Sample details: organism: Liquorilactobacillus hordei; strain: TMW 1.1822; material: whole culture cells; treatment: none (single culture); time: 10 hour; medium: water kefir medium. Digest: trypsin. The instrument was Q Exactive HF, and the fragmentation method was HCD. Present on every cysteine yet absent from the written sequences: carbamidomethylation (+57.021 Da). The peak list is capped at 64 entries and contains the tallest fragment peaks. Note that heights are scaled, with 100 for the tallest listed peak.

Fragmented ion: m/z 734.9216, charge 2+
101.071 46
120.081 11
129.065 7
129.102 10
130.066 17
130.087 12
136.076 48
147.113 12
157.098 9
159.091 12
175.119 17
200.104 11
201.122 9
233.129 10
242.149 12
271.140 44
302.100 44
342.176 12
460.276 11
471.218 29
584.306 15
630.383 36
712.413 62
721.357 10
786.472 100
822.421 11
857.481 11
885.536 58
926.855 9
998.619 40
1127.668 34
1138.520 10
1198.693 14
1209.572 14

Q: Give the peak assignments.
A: 147.113 y1, 460.276 y4, 630.383 y6, 786.472 y8, 885.536 y9, 998.619 y10, 1127.668 y11, 1198.693 y12, 271.140 b3, 342.176 b4, 471.218 b5, 584.306 b6, 129.102 y1-H2O, 130.087 y1-NH3, 712.413 y7-NH3, 822.421 b9-NH3, 157.098 internal VG, 200.104 internal AQ, 242.149 internal GIA, 101.071 Imm-Q

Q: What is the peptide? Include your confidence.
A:
  AAQAELVGVGIAIEK (firm)

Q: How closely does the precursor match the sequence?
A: Taking 734.9221 as the calculated m/z, the error equals -0.7 ppm.